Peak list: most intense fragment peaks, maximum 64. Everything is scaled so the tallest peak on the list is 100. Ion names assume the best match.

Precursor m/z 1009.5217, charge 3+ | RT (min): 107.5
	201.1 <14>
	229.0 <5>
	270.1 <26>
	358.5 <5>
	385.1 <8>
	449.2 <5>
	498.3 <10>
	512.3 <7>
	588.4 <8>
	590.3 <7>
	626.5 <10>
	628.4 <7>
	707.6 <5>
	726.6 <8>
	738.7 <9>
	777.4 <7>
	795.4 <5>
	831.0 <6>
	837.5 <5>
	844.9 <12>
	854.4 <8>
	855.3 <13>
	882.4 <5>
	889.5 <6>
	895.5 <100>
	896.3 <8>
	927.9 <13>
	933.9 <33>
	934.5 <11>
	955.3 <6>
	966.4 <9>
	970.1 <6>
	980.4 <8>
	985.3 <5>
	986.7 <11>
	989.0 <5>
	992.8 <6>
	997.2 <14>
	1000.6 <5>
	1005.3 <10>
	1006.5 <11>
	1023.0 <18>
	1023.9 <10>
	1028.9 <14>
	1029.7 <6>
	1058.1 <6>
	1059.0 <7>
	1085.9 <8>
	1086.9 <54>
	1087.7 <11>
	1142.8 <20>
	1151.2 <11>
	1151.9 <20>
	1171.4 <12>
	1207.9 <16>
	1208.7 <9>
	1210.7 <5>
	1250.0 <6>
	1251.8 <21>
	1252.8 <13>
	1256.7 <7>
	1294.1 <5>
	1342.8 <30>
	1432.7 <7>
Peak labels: 895.5 = y26(3+) | 1086.9 = y21(2+) | 933.9 = y27(3+) | 1251.8 = y12 | 1023.0 = y19(2+) | 1207.9 = y23(2+) | 201.1 = a2 | 855.3 = b8 | 1252.8 = y12 M+1 | 844.9 = y16(2+) | 1151.2 = y22(2+) | 626.5 = y12(2+) | 498.3 = b5 | 1005.3 = b20-H2O(2+) | 966.4 = y18(2+) | 738.7 = y14(2+) | 726.6 = b7 | 588.4 = y5 | 1058.1 = y20(2+) | 795.4 = y15(2+) | 837.5 = b8-H2O | 1294.1 = y25(2+) | 1000.6 = y9 | 229.0 = b2
Call: VEDPGDLEGAIQDVLSHPGPALLDVVTNR - almost certain, 99%
Modifications: none
Molecular formula: C131H212N36O46
Theoretical neutral mass: 3025.5356 Da
Precursor error: +2.5 ppm
Share of listed intensity explained: 51%
Bond coverage: 16 of 28
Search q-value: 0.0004
From protein: Pyruvate dehydrogenase [ubiquinone] (poxB, A0AAX3WMM7)
Residues: 506-534
Taxon: Methylorubrum extorquens
Measured neutral mass: 3025.543 Da
Order not fixed by the main ion series: V1-E2, Q12-D13, S16-H17, P18-P20, A21-D24, V25-R29

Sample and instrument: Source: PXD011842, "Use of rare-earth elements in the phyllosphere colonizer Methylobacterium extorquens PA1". Origin (species): Methylorubrum extorquens PA1. The proteins underwent trypsin digestion. Precursors were fragmented using HCD; instrument: Orbitrap Fusion. The fragment scans are low resolution (about ±0.5 m/z).